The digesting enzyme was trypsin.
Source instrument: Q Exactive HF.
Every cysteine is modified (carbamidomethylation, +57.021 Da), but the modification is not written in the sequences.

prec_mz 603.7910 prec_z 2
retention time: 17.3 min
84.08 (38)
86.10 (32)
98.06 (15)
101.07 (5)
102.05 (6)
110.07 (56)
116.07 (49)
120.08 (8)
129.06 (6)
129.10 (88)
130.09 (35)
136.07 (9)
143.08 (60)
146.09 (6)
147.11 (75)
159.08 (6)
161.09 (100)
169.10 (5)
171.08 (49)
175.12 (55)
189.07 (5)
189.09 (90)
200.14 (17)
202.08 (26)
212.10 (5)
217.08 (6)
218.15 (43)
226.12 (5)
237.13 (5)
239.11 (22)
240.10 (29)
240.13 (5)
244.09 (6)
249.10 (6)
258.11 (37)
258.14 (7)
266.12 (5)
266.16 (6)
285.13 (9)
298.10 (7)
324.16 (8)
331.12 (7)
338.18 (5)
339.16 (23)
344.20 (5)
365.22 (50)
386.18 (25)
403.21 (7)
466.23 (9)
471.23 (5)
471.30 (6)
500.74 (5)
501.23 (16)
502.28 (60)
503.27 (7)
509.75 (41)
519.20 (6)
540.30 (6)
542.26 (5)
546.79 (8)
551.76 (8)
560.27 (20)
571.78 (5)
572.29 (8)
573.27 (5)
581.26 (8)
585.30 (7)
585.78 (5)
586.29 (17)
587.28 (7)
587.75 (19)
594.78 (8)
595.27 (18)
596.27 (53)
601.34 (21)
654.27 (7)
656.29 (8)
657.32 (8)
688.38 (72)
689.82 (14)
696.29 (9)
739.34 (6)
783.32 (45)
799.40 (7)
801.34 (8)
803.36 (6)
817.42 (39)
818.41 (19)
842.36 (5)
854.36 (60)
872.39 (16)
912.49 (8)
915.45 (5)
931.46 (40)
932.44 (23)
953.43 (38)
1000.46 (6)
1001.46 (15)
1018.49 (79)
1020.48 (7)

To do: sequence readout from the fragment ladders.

From precursor m/z 603.7910 and charge 2+, the neutral mass comes to 1205.567 Da.

y series, reading in from the C-terminus, initial value water plus a proton (19.018):
y1 147.11: +128.09 = K
y2 218.15: +71.04 = A
y3 365.22: +147.07 = F
y4 502.28: +137.06 = H
y5 601.34: +99.06 = V
y6 688.38: +87.04 = S
y7 817.42: +129.04 = E
y8 931.46: +114.04 = N
y9 1018.49: +87.03 = S
From the last y ion up to MH+: 188.08 = possibly S + T

b ladder as read from the N-terminus, with a proton (1.007) as the base:
b2 189.09: +188.08 = possibly S + T
b 519.20: +330.11 = an open gap
b 842.36: +323.16 = an open gap
Between the last b ion and the whole peptide (MH+ - H2O): 346.20 = an open gap

Together the steps give (188.08 Da)SNESVHFAK, with each open stretch written as its mass.

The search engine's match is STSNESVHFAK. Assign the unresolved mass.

188.08 Da is ST, whose residues add up to 188.080.
The whole peptide comes to 1205.568 Da, against 1205.567 measured.

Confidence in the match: confident, 99%
Peak assignments: 147.11 is y1+, 218.15 is y2+, 365.22 is y3+, 502.28 is y4+, 601.34 is y5+, 688.38 is y6+, 817.42 is y7+, 931.46 is y8+, 466.23 is y8++, 1018.49 is y9+, 509.75 is y9++, 560.27 is y10++, 189.09 is b2+, 519.20 is b5+, 842.36 is b8+, 129.10 is y1-H2O+, 130.09 is y1-NH3+, 200.14 is y2-H2O+, 799.40 is y7-H2O+, 1001.46 is y9-NH3+, 500.74 is y9-H2O++, 501.23 is y9-NH3++, 551.76 is y10-NH3++, 171.08 is b2-H2O+, 258.11 is b3-H2O+, 161.09 is a2+, 594.78 is prec-H2O++, 595.27 is prec-NH3++, 202.08 is int. SN, 217.08 is int. ES, 237.13 is int. VH, 244.09 is int. NE, 331.12 is int. SNE, 471.23 is int. SVHF, 84.08 is imm. K-NH3, 102.05 is imm. E, 110.07 is imm. H, 120.08 is imm. F